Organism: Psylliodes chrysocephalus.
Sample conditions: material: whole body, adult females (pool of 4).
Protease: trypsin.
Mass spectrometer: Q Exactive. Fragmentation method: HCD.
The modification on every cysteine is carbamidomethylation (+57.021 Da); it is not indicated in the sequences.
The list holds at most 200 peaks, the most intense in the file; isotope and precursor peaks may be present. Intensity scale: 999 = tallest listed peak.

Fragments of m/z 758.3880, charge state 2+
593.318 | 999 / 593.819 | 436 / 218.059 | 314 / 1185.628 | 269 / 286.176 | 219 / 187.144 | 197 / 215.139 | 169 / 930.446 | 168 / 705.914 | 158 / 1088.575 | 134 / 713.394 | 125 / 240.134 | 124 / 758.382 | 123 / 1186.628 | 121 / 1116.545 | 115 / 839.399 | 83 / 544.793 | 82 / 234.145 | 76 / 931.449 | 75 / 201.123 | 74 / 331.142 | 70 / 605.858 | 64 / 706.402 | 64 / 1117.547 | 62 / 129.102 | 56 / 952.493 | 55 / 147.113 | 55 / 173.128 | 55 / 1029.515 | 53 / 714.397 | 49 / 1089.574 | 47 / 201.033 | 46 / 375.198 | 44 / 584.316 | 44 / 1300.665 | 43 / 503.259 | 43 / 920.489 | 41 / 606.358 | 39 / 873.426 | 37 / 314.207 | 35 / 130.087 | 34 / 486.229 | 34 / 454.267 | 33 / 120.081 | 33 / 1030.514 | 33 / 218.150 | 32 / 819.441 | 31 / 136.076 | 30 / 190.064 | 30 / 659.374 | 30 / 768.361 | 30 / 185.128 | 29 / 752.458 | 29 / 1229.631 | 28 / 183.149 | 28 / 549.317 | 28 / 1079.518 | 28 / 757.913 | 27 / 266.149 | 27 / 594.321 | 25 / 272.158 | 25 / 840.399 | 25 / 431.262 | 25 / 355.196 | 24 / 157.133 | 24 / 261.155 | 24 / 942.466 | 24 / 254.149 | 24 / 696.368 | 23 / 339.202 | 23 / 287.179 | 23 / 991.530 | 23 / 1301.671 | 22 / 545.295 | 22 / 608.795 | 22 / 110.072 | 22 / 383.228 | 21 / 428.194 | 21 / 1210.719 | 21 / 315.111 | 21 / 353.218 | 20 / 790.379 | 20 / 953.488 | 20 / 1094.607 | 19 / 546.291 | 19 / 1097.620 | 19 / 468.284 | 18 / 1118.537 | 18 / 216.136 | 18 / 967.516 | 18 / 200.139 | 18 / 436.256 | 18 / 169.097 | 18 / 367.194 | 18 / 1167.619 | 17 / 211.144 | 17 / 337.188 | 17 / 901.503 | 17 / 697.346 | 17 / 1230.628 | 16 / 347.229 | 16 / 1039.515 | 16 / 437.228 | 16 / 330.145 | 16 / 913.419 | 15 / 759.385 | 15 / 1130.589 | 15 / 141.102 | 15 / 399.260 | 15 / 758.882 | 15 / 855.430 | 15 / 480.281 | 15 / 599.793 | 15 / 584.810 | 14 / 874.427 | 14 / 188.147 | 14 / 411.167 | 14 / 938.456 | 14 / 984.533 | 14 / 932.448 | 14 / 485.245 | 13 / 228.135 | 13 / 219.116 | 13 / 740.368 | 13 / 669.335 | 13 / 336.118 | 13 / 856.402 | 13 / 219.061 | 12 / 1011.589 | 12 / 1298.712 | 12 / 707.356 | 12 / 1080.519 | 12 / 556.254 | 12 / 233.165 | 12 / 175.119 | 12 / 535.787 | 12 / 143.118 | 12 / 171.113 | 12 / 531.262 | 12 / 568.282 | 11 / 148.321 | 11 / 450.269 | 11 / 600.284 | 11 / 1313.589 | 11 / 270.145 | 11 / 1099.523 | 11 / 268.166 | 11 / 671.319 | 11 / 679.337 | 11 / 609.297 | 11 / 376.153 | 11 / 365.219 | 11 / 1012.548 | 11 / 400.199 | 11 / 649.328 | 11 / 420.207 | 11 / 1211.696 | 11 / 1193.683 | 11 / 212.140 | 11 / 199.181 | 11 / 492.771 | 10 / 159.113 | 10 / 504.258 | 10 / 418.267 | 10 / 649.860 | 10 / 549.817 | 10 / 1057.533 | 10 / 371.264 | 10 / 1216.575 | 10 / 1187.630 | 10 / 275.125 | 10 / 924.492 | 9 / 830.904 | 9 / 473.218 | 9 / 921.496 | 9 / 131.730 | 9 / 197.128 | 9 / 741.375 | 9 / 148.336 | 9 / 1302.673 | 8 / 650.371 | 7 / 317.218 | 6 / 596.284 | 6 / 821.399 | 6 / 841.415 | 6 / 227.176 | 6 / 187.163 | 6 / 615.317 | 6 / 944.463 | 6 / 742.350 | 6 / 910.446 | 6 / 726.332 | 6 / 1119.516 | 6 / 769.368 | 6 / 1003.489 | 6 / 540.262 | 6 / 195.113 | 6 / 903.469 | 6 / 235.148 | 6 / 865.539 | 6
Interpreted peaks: 129.102 [y1-H2O], 130.087 [y1-NH3], 141.102 [int(PA-CO)], 143.118 [int(IG-CO)], 147.113 [y1], 157.133 [int(AI-CO)], 169.097 [int(PA)], 171.113 [int(IG)], 173.128 [int(IS-CO)], 183.149 [int(LP-CO)], 185.128 [int(AI)], 190.064 [a2], 195.113 [int(PP)], 201.123 [int(IS)], 211.144 [int(LP)], 216.136 [y2-H2O], 218.059 [b2], 219.061 [b2 isotope], 234.145 [y2], 235.148 [y2 isotope], 254.149 [int(TIG-H2O)], 266.149 [int(PPA)], 270.145 [int(PAT)], 272.158 [int(TIG)], 331.142 [b3], 347.229 [y3], 383.228 [int(PATI)], 400.199 [a4], 418.267 [y4], 428.194 [b4], 480.281 [int(PPATI)], 535.787 [y11-H2O^2+], 544.793 [y11^2+], 545.295 [y11^2+ isotope], 584.316 [y12-H2O^2+], 584.810 [y12-NH3^2+], 593.318 [y12^2+], 593.819 [y12^2+ isotope], 594.321 [y12^2+ 2nd isotope], 596.284 [b6], 600.284 [int(PATIGC)], 649.328 [y6], 649.860 [y13^2+], 758.382 [p^2+], 758.882 [p^2+ isotope], 759.385 [p^2+ 2nd isotope], 819.441 [y8], 903.469 [y9-NH3], 920.489 [y9], 921.496 [y9 isotope], 991.530 [y10], 1088.575 [y11], 1089.574 [y11 isotope], 1167.619 [y12-H2O], 1185.628 [y12], 1186.628 [y12 isotope], 1187.630 [y12 2nd isotope], 1298.712 [y13]
Putative IDs:
1. GCLPPATIGCAAISK 0.99
Modified residues: only the fixed ones
Precursor error: +1.9 ppm
Matched intensity: 49%
Bond coverage: 11 of 14
Protein match: Protein sleepless (PSYICH_LOCUS7021, A0A9P0CXN3)
Position in protein: 79-93
Likely co-fragmented peptide: TIALSVGCPIQNNK [z=2] - 215.139 [b2], 261.155 [y2], 286.176 [b3], 375.198 [y3], 399.260 [b4], 503.259 [y4], 713.394 [y6], 873.426 [y7], 930.446 [y8], 1012.548 [b10], 1029.515 [y9], 1116.545 [y10], 1229.631 [y11], 1300.665 [y12]